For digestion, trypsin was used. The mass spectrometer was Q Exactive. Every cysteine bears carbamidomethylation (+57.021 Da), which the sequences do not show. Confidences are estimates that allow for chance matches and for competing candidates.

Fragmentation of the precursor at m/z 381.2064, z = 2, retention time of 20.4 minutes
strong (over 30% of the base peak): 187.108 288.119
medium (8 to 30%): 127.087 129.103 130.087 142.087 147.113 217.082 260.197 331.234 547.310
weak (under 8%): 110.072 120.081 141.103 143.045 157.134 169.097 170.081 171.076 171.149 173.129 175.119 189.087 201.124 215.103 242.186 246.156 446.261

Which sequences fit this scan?
DVTDALK (confidence 0.99)

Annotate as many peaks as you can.
129.10: y1-H2O+, 130.09: y1-NH3+, 147.11: y1+, 173.13: int VT-CO, 187.11: a2+, 189.09: int TD-CO, 201.12: int VT, 215.10: b2+, 217.08: int TD, 242.19: y2-H2O+, 260.20: y2+, 288.12: int TDA, 331.23: y3+, 446.26: y4+, 547.31: y5+